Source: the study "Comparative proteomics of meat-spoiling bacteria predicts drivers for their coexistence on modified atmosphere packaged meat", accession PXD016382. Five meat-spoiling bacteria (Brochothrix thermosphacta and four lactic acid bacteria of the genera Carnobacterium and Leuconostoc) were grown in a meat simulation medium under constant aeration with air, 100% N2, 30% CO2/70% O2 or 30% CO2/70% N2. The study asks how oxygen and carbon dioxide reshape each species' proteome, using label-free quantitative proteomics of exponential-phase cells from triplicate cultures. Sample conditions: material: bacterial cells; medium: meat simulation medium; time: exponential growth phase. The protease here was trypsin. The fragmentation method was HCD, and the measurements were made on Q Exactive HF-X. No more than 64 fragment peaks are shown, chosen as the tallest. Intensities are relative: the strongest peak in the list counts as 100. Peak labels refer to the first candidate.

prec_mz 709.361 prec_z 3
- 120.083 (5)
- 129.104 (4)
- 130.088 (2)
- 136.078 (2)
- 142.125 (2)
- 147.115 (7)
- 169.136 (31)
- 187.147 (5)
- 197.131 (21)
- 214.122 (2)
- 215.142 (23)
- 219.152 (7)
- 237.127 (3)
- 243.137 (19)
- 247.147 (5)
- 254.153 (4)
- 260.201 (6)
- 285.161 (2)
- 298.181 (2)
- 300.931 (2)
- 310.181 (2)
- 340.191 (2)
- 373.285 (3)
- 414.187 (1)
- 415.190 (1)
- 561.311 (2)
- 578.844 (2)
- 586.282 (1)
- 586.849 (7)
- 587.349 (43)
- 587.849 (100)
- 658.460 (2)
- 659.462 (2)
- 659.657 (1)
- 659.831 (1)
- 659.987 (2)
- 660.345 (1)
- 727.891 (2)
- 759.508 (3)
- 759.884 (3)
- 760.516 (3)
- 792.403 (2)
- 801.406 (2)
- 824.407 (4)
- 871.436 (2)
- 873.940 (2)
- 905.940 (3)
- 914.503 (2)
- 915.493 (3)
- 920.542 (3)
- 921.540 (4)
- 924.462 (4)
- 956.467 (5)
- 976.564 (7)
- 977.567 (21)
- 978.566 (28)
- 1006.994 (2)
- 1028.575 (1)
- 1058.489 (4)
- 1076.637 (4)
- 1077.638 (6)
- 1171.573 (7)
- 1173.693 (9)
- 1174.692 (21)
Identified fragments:
147.115	y(1)
310.181	y(2)
759.884	y(12)^2
824.407	y(13)^2
905.940	y(14)^2
956.467	y(15)^2
1006.994	y(16)^2
215.142	b(2)
129.104	y(1)-H2O
130.088	y(1)-NH3
792.403	y(13)-CH4SO^2
873.940	y(14)-CH4SO^2
924.462	y(15)-CH4SO^2
197.131	b(2)-H2O
298.181	b(3)-H2O
187.147	a(2)
120.083	imm. F
136.078	imm. Y
Sequences that fit:
1) LTTYEFDRPAIFNTM[Oxidation]YK: 90%
PTMs: oxidation on M15
Calculated mass: 2125.0190 Da
Source protein: Bifunctional oligoribonuclease/PAP phosphatase NrnA (CNY62_08760, A0A1D2K8M1)
Precursor neutral mass: 2125.061 Da
Likely interfering peptide: IEPVGC[Carbamidomethyl]TATIILK (2+), giving b(2) 243.137, y(2) 260.201, b(3) 340.191, y(3) 373.285, y(6) 658.460, y(7) 759.508, y(9) 976.564